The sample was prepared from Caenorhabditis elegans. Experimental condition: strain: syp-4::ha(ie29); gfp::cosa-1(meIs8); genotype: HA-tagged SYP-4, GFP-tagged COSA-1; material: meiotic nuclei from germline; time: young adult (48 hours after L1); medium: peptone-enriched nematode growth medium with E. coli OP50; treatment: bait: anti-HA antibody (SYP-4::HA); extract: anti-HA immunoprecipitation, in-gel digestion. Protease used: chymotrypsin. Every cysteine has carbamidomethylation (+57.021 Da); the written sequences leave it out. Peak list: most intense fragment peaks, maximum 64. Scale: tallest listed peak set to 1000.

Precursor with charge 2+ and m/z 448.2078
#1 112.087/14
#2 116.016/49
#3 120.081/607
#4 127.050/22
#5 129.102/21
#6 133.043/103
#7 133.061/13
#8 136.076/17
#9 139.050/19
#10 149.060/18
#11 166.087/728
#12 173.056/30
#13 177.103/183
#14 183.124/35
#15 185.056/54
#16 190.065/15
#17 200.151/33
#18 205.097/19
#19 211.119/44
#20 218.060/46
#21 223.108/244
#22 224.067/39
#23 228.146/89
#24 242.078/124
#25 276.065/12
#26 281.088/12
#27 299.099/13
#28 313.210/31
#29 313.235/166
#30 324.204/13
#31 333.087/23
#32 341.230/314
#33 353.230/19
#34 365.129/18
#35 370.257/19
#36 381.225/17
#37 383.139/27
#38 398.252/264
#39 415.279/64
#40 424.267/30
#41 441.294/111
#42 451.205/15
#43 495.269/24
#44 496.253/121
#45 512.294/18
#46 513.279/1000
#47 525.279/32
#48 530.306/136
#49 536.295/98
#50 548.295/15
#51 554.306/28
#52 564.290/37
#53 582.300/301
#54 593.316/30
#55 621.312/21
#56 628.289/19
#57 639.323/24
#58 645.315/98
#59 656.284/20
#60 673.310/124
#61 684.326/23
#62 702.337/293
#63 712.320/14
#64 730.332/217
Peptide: RAIGDCGF
Probability: 99%
Modifications: only the fixed ones
Precursor error: -0.8 ppm
Intensity explained: 74%
Cleavages seen: 6 of 7
Source protein: Spliceosome RNA helicase DDX39B homolog (hel-1, Q18212)
Residues: 54-61
Organism: Caenorhabditis elegans
Residues whose order the peaks leave open: R1-A2
Fragment annotation:
#1 112.087/14 [immonium R-17]
#2 116.016/49 [?]
#3 120.081/607 [immonium F]
#4 127.050/22 [?]
#5 129.102/21 [?]
#6 133.043/103 [immonium C(cam)]
#7 133.061/13 [?]
#8 136.076/17 [?]
#9 139.050/19 [?]
#10 149.060/18 [?]
#11 166.087/728 [y1]
#12 173.056/30 [int. GD]
#13 177.103/183 [?]
#14 183.124/35 [?]
#15 185.056/54 [?]
#16 190.065/15 [int. CG-28]
#17 200.151/33 [a2]
#18 205.097/19 [y2-18]
#19 211.119/44 [b2-17]
#20 218.060/46 [int. CG]
#21 223.108/244 [y2]
#22 224.067/39 [?]
#23 228.146/89 [b2]
#24 242.078/124 [?]
#25 276.065/12 [int. DC]
#26 281.088/12 [?]
#27 299.099/13 [?]
#28 313.210/31 [?]
#29 313.235/166 [a3]
#30 324.204/13 [b3-17]
#31 333.087/23 [int. GDC]
#32 341.230/314 [b3]
#33 353.230/19 [?]
#34 365.129/18 [y3-18]
#35 370.257/19 [a4]
#36 381.225/17 [b4-17]
#37 383.139/27 [y3]
#38 398.252/264 [b4]
#39 415.279/64 [?]
#40 424.267/30 [?]
#41 441.294/111 [?]
#42 451.205/15 [?]
#43 495.269/24 [b5-18]
#44 496.253/121 [b5-17]
#45 512.294/18 [?]
#46 513.279/1000 [b5]
#47 525.279/32 [?]
#48 530.306/136 [?]
#49 536.295/98 [?]
#50 548.295/15 [?]
#51 554.306/28 [?]
#52 564.290/37 [?]
#53 582.300/301 [?]
#54 593.316/30 [?]
#55 621.312/21 [?]
#56 628.289/19 [?]
#57 639.323/24 [?]
#58 645.315/98 [a6]
#59 656.284/20 [b6-17]
#60 673.310/124 [b6]
#61 684.326/23 [?]
#62 702.337/293 [a7]
#63 712.320/14 [b7-18]
#64 730.332/217 [b7]